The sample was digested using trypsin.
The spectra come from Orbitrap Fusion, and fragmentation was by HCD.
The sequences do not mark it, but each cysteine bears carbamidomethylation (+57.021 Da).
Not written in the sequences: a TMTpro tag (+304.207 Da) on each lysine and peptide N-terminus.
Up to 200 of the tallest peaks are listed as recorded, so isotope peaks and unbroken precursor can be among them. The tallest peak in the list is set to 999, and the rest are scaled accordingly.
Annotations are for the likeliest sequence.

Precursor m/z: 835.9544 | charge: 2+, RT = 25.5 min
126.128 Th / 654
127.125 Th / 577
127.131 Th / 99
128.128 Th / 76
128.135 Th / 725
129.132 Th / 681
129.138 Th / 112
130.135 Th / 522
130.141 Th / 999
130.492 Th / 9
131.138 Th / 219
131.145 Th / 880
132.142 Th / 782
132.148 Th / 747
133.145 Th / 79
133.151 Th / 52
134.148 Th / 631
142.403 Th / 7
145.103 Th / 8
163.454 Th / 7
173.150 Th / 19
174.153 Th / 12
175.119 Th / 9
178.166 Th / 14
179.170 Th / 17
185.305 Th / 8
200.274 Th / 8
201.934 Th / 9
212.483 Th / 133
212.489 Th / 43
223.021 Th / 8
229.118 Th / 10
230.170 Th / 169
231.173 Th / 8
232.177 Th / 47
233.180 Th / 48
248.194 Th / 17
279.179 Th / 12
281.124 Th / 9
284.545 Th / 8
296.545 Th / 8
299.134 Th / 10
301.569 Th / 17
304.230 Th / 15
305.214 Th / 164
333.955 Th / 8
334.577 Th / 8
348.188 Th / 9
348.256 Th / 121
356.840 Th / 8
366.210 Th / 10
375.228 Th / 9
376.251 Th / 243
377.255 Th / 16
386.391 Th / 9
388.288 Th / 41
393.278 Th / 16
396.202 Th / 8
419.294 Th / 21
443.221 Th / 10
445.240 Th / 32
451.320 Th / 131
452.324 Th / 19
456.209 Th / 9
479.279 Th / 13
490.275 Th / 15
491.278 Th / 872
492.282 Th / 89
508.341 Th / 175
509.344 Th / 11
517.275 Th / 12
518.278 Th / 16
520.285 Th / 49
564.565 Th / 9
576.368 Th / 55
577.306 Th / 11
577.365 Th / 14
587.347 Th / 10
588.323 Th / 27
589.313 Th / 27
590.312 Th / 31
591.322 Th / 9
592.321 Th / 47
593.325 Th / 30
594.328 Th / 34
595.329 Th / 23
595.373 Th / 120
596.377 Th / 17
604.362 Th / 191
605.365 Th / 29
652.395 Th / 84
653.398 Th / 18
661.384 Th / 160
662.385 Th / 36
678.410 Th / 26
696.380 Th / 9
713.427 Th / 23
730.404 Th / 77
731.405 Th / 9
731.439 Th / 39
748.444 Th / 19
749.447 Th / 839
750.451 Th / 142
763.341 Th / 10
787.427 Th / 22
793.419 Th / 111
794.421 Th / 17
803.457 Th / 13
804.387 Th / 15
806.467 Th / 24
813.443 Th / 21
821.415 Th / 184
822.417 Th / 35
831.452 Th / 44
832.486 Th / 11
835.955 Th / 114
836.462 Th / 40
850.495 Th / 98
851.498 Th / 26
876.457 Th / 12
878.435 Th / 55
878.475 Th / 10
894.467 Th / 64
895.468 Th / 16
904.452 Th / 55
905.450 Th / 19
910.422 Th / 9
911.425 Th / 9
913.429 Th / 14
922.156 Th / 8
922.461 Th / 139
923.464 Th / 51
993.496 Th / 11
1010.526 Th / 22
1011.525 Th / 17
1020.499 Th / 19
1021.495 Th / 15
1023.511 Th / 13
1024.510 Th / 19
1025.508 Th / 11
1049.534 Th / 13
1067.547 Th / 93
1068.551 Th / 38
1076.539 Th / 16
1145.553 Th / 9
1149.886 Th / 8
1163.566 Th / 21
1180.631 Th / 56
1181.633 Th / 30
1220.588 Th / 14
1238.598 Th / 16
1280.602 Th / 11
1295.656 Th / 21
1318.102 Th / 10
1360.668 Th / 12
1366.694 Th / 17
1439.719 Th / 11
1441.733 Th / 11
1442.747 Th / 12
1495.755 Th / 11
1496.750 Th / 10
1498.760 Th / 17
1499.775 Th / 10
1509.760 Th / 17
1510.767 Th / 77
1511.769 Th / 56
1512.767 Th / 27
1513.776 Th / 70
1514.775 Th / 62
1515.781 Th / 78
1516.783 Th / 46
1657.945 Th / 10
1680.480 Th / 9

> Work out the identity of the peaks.
tag reporter 126.128
tag reporter 127.125
tag reporter 127.131
tag reporter 128.128
tag reporter 128.135
tag reporter 129.132
tag reporter 129.138
tag reporter 130.135
tag reporter 130.141
tag reporter 131.138
tag reporter 131.145
tag reporter 132.142
tag reporter 132.148
tag reporter 133.145
tag reporter 133.151
tag reporter 134.148
internal DI 229.118
internal PGSG 299.134
intact tag 305.214
a(1) 348.256
y(5)++ 375.228
b(1) 376.251
b(1) isotope 377.255
y(1) 451.320
y(1) isotope 452.324
b(2) 491.278
b(2) isotope 492.282
y(2) 508.341
y(2) isotope 509.344
a(3) 576.368
y(3)-H2O 577.365
y(3) 595.373
y(3) isotope 596.377
b(3) 604.362
b(3) isotope 605.365
y(4) 652.395
y(4) isotope 653.398
b(4) 661.384
b(4) isotope 662.385
y(5)-H2O 731.439
y(5) 749.447
y(5) isotope 750.451
a(5) 793.419
a(5) isotope 794.421
b(5) 821.415
b(5) isotope 822.417
y(6)-H2O 832.486
p++ 835.955
p++ isotope 836.462
y(6) 850.495
y(6) isotope 851.498
a(6) 894.467
a(6) isotope 895.468
b(6)-H2O 904.452
b(6)-H2O isotope 905.450
b(6) 922.461
b(6) isotope 923.464
y(7)-NH3 993.496
y(7) 1010.526
y(7) isotope 1011.525
y(8)-H2O 1049.534
y(8) 1067.547
y(8) isotope 1068.551
b(8) 1076.539
b(9)-H2O 1145.553
b(9) 1163.566
y(9) 1180.631
y(9) isotope 1181.633
b(10) 1220.588
y(10) 1295.656

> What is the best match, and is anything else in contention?
1. ADIGCTPGSGK | 99%